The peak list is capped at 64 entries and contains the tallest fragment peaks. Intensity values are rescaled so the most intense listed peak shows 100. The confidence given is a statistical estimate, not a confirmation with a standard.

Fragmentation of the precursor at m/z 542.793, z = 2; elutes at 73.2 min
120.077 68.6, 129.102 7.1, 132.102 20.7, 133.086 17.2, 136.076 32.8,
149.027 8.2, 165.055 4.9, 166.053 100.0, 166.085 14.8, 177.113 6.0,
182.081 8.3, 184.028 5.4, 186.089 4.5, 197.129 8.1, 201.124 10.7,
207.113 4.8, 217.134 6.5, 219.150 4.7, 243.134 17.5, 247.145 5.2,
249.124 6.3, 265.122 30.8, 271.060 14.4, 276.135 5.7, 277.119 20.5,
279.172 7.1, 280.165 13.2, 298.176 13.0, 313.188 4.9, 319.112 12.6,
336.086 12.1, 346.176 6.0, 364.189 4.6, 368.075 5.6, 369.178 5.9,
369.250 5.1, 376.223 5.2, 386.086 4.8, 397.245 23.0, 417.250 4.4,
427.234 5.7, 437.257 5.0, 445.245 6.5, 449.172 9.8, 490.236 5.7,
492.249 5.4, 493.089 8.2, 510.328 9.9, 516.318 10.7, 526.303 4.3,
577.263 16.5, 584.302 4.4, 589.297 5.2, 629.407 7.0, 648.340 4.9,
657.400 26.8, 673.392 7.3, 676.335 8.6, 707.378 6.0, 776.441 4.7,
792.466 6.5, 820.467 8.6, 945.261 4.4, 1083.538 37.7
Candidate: FPTVVIYVM[Oxidation] (confidence 99%)
PTMs: oxidation on M9; Elemental formula: C53H81N9O13S; Theoretical neutral mass: 1083.5675 Da; Intensity explained: 43%; Protein match: GPN-loop GTPase 1 (GPN1, Q9HCN4); Residues: 147-155; Organism: Homo sapiens; Residues the ladder does not order: F1-T3, V5-I6
Peak assignments:
imm(Y): 136.08
y1+: 166.05
y2-CH4SO+: 201.12
a2+: 217.13
y2+: 265.12
int PTV-H2O: 280.17
int PTV: 298.18
b3+: 346.18
y3-CH4SO+: 364.19
int VIY: 376.22
int PTVV: 397.25
a4+: 417.25
b4-H2O+: 427.23
b4+: 445.25
int PTVVI: 510.33
b5-H2O+: 526.30
a6+: 629.41
b6+: 657.40
int PTVVIY: 673.39
a7+: 792.47
b7+: 820.47

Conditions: The sample derives from Homo sapiens. Experimental condition: strain: C1R.B*35:01; material: B-lymphoblastoid cells; genotype: transfected with HLA-B*35:01; treatment: uninfected; extract: HLA class I peptides immunopurified with W6/32 antibody; fraction: pool 5. The experiment did not involve protease digestion of the sample. Acquisition was done on Q Exactive.